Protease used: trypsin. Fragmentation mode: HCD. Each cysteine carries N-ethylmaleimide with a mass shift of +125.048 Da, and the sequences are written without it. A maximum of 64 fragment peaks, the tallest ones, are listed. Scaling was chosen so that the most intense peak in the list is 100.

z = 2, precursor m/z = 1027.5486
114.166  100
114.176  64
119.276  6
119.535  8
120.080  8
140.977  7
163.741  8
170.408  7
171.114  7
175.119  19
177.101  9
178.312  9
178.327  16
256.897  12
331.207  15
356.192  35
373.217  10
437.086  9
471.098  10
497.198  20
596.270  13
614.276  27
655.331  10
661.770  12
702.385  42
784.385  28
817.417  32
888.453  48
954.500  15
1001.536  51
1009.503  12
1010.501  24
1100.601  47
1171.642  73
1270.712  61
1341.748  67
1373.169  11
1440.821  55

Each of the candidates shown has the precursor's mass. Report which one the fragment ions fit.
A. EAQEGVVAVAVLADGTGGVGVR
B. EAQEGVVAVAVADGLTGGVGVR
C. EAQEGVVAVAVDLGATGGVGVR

A, peptide EAQEGVVAVAVLADGTGGVGVR. Matching b and y ions: 14 for A, 11 for B and 11 for C.

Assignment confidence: 99%
Assignments: 171.114 (int. VA); 175.119 (y1+); 331.207 (y3+); 497.198 (b5-H2O+); 596.270 (b6-H2O+); 614.276 (b6+); 702.385 (y8+); 784.385 (b8+); 817.417 (y9+); 888.453 (y10+); 954.500 (b10+); 1001.536 (y11+); 1100.601 (y12+); 1171.642 (y13+); 1270.712 (y14+); 1341.748 (y15+); 1440.821 (y16+)